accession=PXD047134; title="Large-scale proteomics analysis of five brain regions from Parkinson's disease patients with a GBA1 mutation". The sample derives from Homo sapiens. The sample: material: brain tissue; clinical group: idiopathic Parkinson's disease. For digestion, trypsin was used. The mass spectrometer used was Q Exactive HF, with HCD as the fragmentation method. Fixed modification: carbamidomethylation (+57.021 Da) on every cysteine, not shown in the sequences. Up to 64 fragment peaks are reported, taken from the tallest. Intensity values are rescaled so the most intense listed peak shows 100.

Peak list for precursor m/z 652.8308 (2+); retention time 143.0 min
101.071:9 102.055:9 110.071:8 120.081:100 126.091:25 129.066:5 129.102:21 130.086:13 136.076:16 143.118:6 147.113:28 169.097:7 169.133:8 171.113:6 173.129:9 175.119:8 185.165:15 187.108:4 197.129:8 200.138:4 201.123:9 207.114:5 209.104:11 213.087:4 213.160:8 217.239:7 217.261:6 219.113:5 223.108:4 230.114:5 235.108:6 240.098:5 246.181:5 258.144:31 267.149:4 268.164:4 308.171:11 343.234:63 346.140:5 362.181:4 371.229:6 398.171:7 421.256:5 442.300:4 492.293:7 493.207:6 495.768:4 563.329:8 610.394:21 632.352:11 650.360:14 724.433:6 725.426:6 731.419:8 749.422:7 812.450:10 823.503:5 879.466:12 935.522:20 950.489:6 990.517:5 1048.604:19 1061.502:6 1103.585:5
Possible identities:
  (pyro)-QSFFSDPAVPVK, 99%
Mods: cyclisation to pyroglutamate on the N-terminus | Chemical formula: C62H89N13O18 | Error: +1.7 ppm | Protein: Gamma-aminobutyric acid type B receptor subunit 1 (GABBR1, Q9UBS5) | Species: Homo sapiens | Residues the ladder does not order: Q1-F3, P7-A8
Identified fragments: immonium Q 101.07, immonium F 120.08, y1-18 129.10, y1-17 130.09, y1 147.11, y2 246.18, int(PAV) 268.16, y3 343.23, b3 346.14, y4 442.30, b4 493.21, y6 610.39, y7 725.43, y8 812.45
Another precursor seems to contribute: AHVLAASVEQATQNFLEK [z=3] - b2 209.10, b3 308.17, b4 421.26, b5 492.29, b6 563.33, b7 650.36, y8 950.49